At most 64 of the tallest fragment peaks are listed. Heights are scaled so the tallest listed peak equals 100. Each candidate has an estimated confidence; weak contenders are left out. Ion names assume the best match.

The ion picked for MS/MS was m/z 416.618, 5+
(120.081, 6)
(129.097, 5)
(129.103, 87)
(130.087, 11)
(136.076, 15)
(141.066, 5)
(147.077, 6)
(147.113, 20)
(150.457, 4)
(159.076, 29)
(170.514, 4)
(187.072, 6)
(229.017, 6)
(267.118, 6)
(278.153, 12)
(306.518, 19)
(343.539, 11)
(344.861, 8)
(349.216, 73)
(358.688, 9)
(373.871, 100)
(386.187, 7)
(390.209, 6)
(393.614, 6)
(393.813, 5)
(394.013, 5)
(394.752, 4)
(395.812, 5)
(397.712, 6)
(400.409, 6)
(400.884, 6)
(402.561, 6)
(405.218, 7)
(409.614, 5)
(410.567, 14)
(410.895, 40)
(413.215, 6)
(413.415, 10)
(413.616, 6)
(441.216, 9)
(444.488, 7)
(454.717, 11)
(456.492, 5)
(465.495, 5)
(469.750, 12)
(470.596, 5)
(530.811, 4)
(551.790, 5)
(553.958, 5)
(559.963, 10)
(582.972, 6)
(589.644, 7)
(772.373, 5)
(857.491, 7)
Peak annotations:
y1: 147.11
y2: 278.15
y3: 441.22
y6++: 386.19
y7++: 454.72
y14+++: 559.96
y17^5: 393.61
b2: 187.07
b7++: 358.69
y1-H2O: 129.10
y1-NH3: 130.09
a2: 159.08
precursor-NH3^5: 413.22
Y immonium: 136.08
y17^5 13C: 393.81
y17^5 13C2: 394.01
precursor-NH3^5 13C: 413.42
precursor-NH3^5 13C2: 413.62
Proposed sequence: DAKSSARILTQHSDKYMK
Match confidence: 90%
Runners-up: none
Monoisotopic mass: 2078.0579 Da
Matched intensity: 38%
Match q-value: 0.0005
From protein: RuvB-like helicase (LOC113495045, A0A7E5VM91)
Location: 439-456
Neutral mass: 2078.054 Da

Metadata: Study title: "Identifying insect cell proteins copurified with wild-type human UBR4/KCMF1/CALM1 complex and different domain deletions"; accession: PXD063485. The sample comes from Trichoplusia ni. The enzyme used for digestion was Asp-N. Tandem mass spectra were obtained on Orbitrap Exploris 480 by means of HCD fragmentation.